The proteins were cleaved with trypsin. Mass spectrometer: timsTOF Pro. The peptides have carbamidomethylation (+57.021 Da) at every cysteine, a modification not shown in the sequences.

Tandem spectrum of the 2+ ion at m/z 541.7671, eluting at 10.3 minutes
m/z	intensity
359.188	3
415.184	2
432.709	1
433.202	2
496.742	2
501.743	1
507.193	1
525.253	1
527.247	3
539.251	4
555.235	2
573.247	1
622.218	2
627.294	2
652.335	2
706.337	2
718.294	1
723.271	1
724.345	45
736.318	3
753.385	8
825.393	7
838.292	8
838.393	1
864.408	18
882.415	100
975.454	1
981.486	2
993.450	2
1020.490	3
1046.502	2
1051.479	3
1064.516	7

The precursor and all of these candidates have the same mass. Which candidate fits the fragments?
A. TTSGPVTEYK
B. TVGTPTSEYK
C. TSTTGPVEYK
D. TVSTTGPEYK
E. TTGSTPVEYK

B (TVGTPTSEYK). Matched fragment ions of the b and y series: 1 for A, 6 for B, 1 for C, 2 for D and 1 for E.

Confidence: 99%
Fragment matches: b4 = 359.19, y8-H2O++ = 432.71, y8-NH3++ = 433.20, y5 = 627.29, y6-H2O = 706.34, y6 = 724.35, y7 = 825.39, y8-H2O = 864.41, y8 = 882.42, y9 = 981.49
Apparently also in the isolation window: MIDTDGCDR (2+, m/z 541.71): y4 = 507.19, y5 = 622.22, y6 = 723.27, y7 = 838.29